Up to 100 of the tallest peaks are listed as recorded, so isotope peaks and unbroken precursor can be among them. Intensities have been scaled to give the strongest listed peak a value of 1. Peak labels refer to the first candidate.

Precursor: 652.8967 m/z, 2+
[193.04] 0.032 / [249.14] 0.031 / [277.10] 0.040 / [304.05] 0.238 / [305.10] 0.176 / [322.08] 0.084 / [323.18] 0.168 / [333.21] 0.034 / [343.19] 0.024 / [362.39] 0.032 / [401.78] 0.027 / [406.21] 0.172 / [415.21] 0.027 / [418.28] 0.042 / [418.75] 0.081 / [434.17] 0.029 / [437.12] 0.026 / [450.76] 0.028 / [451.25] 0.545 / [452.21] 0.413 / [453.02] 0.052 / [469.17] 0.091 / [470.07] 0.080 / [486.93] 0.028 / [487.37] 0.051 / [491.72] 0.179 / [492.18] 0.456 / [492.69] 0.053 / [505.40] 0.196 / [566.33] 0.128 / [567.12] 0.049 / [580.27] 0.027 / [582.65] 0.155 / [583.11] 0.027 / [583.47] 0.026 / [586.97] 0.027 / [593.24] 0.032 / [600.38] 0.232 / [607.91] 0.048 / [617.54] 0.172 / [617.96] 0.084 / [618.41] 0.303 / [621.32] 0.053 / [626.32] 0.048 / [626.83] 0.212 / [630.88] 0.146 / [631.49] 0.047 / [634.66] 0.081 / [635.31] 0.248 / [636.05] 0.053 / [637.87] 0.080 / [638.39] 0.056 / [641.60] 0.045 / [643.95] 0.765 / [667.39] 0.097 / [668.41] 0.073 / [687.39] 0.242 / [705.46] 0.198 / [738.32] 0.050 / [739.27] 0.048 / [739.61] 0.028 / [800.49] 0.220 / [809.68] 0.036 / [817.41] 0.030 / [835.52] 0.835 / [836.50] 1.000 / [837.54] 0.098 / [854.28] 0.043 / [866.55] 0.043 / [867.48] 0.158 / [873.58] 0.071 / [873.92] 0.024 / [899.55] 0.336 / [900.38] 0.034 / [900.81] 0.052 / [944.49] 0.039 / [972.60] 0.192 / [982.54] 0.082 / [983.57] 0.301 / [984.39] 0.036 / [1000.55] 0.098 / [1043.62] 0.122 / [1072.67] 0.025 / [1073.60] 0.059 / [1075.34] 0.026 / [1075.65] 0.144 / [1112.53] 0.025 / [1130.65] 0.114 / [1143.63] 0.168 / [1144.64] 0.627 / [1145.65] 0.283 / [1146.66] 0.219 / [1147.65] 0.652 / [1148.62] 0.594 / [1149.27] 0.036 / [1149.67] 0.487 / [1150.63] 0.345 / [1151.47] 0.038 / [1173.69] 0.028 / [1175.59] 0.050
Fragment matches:
precursor-H2O++: 643.95
y9: 899.55
b3: 618.41
y7: 687.39
y6 or b3-H2O: 600.38
y8: 800.49
b4: 705.46
b2: 505.40
b7: 972.60
b1: 406.21
b8: 1043.62
b9: 1130.65
b6: 873.58
b2-H2O: 487.37
y3: 333.21
y9 isotope: 900.38
y4-NH3: 415.21
Call: (+304.21)-TVLSPAVASR [confident, 99%]
PTMs: a TMTpro tag on the N-terminus
Formula: C51[13C]7H102N14[15N]2O17
Monoisotopic mass: 1303.7784 Da
Precursor mass error: +0.3 ppm
Explained intensity: 22%
Backbone bonds with an ion: 8 of 9
Source protein: Two-component system response regulator (KY5_5593, A0A291QFZ0)
Neutral mass: 1303.779 Da
Stretches of unproven order: P5-A6

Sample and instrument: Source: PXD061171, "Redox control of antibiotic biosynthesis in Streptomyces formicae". The specimen is from Streptomyces formicae. Protease used: trypsin. Spectra were acquired by CID fragmentation; the instrument was Orbitrap Eclipse. Fragment m/z values are accurate only to about 0.5.